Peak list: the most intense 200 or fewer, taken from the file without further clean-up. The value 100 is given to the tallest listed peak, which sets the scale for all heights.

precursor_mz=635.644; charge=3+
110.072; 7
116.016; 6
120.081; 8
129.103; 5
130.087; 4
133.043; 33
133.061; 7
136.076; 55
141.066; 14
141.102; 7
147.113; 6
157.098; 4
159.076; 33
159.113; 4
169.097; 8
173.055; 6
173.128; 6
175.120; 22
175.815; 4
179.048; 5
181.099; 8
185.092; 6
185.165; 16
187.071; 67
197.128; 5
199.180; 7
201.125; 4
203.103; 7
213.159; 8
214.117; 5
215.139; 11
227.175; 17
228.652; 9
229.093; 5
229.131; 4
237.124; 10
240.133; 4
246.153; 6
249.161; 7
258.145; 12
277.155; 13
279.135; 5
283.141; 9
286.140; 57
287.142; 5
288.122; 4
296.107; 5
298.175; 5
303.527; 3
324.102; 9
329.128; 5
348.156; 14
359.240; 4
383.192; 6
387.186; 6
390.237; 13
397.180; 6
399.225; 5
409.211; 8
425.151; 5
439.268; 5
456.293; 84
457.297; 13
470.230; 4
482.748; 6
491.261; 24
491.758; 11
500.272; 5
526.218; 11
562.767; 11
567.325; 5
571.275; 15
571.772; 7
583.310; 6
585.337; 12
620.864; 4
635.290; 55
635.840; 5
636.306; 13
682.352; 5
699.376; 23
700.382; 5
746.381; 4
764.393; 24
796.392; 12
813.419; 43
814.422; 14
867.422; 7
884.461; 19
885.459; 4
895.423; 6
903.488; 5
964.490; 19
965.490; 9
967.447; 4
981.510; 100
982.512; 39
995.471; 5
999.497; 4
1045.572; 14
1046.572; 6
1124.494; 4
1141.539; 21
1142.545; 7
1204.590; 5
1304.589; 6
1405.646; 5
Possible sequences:
#1 GEVITTYC[+57.0215]PANNEPIAR (99%)
Mods: carbamidomethylation on C8; Calculated mass: 1903.9098 Da; Cleavages seen: 15 of 16; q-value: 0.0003; Observed mass: 1903.910 Da
Peaks accounted for:
- 175.120: y1+ +R
- 246.153: y2+ +A
- 359.240: y3+ +I
- 456.293: y4+ +P
- 228.652: y4++
- 585.337: y5+ +E
- 699.376: y6+ +N
- 813.419: y7+ +N
- 884.461: y8+ +A
- 981.510: y9+ +P
- 491.261: y9++
- 1141.539: y10+ +C[+57.0215]
- 571.275: y10++
- 1304.589: y11+ +Y
- 1405.646: y12+ +T
- 187.071: b2+ +GE
- 286.140: b3+ +V
- 399.225: b4+ +I
- 500.272: b5+ +T
- 764.393: b7+ +TY
- 229.131: y2-NH3+
- 439.268: y4-NH3+
- 567.325: y5-H2O+
- 682.352: y6-NH3+
- 796.392: y7-NH3+
- 867.422: y8-NH3+
- 964.490: y9-NH3+
- 482.748: y9-NH3++
- 562.767: y10-NH3++
- 583.310: b6-H2O+
- 746.381: b7-H2O+
- 159.076: a2+
- 258.145: a3+
- 141.102: internal PA-CO
- 169.097: internal PA
- 185.092: internal TT-H2O
- 185.165: internal VI-CO
- 197.128: internal IT-H2O
- 203.103: internal TT
- 213.159: internal VI
- 215.139: internal IT
- 229.093: internal NN
- 283.141: internal PAN
- 296.107: internal YC[+57.0215]-CO
- 324.102: internal YC[+57.0215]
- 329.128: internal C[+57.0215]PA
- 397.180: internal PANN
- 425.151: internal TYC[+57.0215]
- 133.043: immonium C(cam)
- 136.076: immonium Y
- 287.142: b3+ iso1
- 457.297: y4+ iso1
- 491.758: y9++ iso1
- 571.772: y10++ iso1
- 700.382: y6+ iso1
- 814.422: y7+ iso1
- 885.459: y8+ iso1
- 965.490: y9-NH3+ iso1
- 982.512: y9+ iso1
- 1142.545: y10+ iso1

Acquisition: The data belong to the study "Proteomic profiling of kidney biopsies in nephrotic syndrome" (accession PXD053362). Source species: Homo sapiens. Digestion enzyme: trypsin. These are HCD spectra acquired on Orbitrap Exploris 480.